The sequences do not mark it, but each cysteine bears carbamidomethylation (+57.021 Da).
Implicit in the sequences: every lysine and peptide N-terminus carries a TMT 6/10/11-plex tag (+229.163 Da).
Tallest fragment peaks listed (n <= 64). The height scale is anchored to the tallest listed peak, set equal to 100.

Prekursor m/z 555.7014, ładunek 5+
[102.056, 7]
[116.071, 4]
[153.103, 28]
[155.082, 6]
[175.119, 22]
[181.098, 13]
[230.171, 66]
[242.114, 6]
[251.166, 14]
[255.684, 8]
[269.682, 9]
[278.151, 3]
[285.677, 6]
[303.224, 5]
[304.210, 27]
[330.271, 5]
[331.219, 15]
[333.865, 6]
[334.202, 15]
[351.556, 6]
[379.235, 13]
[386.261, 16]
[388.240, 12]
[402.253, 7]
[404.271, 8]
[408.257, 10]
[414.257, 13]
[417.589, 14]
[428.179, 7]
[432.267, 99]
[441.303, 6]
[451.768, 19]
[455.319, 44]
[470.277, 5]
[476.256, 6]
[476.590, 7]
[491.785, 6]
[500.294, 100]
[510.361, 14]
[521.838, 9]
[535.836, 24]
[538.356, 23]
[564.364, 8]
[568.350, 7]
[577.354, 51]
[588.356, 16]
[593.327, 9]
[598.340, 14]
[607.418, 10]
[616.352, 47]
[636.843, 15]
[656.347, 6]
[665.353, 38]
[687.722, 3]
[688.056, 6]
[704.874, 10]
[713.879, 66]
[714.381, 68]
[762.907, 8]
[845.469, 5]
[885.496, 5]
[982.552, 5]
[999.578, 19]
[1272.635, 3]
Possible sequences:
#1 TTPSPKT(ph)PPGSGEPPKSGER (prob. 0.98)
Modified residues: phosphorylation on T7
Theoretical neutral mass: 2773.4620 Da
Precursor mass error: +3.1 ppm
Taxon: Mus musculus
Precursor neutral mass: 2773.471 Da
Residues the ladder does not order: P3-S4, P5-K6, T7-P8, G12-E13, P15-S17, G18-E19
Peaks accounted for: immonium E (102.056), int. PG (155.082), y1 (175.119), y3++ (181.098), cleaved tag (230.171), int. PGS (242.114), a1 (303.224), b1 (331.219), y7+++ (333.865), a2 (404.271), b2-H2O (414.257), int. PGSGE (428.179), b2 (432.267), y6++ (451.768), int. PK (455.319), y12+++ (476.256), y12+++ iso1 (476.590), y7-NH3++ (491.785), y7++ (500.294), b6++ (535.836), b7-H3PO4++ (577.354), a4 (588.356), y9++ (593.327), b4-H2O (598.340), b4 (616.352), y10++ (636.843), y11-H2O++ (656.347), y11++ (665.353), y12-H2O++ (704.874), y12++ (713.879), y12++ iso1 (714.381), y6-NH3 (885.496), y7-NH3 (982.552), y7 (999.578)

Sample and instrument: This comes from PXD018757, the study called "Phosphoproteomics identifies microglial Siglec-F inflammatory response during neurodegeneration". The sample was prepared from Mus musculus. Recorded for this sample: method: TMT labelled, phosphopeptide enrichment, LC-MS/MS. Digested with trypsin. Spectra were acquired by HCD fragmentation.